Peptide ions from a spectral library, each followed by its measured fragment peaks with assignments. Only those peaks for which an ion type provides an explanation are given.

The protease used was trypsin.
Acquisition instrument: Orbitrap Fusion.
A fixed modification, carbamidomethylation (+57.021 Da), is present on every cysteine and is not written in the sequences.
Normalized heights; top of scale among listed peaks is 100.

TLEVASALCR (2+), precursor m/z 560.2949
84.045/8 = imm E-18
86.097/62 = imm L/I
102.055/9 = imm E
143.118/4 = VA-28 internal
157.133/14 = AL-28 internal
159.076/3 = AS internal
171.112/3 = VA internal
175.118/12 = y1
185.128/3 = AL internal
187.144/100 = a2
197.128/3 = b2-18
201.123/12 = EV-28 internal
215.139/51 = b2
229.117/7 = EV internal
243.134/9 = LE internal
318.122/8 = y2-17
335.148/4 = y2
344.181/14 = b3
431.205/7 = y3-17
519.269/8 = y4
606.301/21 = y5
677.338/35 = y6
776.403/25 = y7
905.448/29 = y8
Confidence: 99%